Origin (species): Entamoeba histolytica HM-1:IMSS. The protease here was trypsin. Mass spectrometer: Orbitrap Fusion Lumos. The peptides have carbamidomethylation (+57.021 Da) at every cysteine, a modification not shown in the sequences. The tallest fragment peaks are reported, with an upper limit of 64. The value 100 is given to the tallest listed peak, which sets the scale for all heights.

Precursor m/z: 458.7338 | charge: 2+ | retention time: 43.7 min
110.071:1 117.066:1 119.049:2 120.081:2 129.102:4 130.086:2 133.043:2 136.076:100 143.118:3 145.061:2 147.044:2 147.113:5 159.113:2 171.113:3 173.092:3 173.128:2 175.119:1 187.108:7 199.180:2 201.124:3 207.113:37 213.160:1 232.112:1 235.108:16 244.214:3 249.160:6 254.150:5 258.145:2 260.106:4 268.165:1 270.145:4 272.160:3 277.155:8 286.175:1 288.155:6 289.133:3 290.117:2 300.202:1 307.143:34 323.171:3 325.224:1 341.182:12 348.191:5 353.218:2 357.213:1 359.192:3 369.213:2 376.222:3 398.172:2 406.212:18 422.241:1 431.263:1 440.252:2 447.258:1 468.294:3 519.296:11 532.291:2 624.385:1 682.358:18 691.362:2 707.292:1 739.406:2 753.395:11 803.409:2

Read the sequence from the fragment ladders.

The precursor at m/z 458.7338 with charge 2+ has a neutral mass of 915.453 Da.

y ions, from the C-terminus, starting at water plus a proton (19.018):
y1 147.113: +128.095 = K
y2 307.143: +160.030 = C(+57.02)
y3 406.212: +99.069 = V
y4 519.296: +113.084 = L/I
y5 682.358: +163.062 = Y
y6 753.395: +71.037 = A
Going from the last y ion to the whole peptide (MH+): 163.07 = Y

The b series goes from the N-terminus, and its starting value is a proton (1.007):
b2 235.108: +234.101 = a gap consistent with A + Y, or F + S, or H + P
b3 398.172: +163.064 = Y

The peptide in the match is YAYLVCK, at 915.452 Da by calculation. Telling L from I takes more than these masses.

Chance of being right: 99%
Peak annotations: 136.076 = Y immonium, 207.113 = a2, 307.143 = y2, 682.358 = y5, 406.212 = y3, 235.108 = b2, 519.296 = y4, 753.395 = y6, 277.155 = internal-YL, 249.160 = internal-YL-CO, 348.191 = internal-AYL, 147.113 = y1, 260.106 = internal-VC, 129.102 = y1-H2O, 289.133 = y2-H2O, 376.222 = internal-YLV, 133.043 = C(cam) immonium, 130.086 = y1-NH3, 290.117 = y2-NH3, 398.172 = b3, 447.258 = internal-AYLV, 232.112 = internal-VC-CO, 213.160 = internal-LV